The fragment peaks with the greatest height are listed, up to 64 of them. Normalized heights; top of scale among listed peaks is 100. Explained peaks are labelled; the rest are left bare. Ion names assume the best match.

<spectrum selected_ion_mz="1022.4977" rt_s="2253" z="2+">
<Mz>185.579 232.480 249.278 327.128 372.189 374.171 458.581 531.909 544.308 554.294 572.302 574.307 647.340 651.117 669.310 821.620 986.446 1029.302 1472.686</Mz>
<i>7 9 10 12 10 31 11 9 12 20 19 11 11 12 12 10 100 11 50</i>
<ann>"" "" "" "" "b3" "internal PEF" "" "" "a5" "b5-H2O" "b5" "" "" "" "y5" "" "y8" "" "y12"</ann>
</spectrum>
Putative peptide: KNETVPEFIPGYYEETK
How sure: high
Modifications: none; Theoretical neutral mass: 2042.9837 Da; Precursor error: -1.4 ppm; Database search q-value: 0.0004; Residues the ladder does not order: K1-E3, T4-V5, P6-I9, P10-Y12, Y13-K17

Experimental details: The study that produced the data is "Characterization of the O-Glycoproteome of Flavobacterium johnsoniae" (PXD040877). The analysed material came from Flavobacterium johnsoniae UW101. The peptides result from digestion with trypsin. The instrument in this experiment was Orbitrap Fusion Lumos.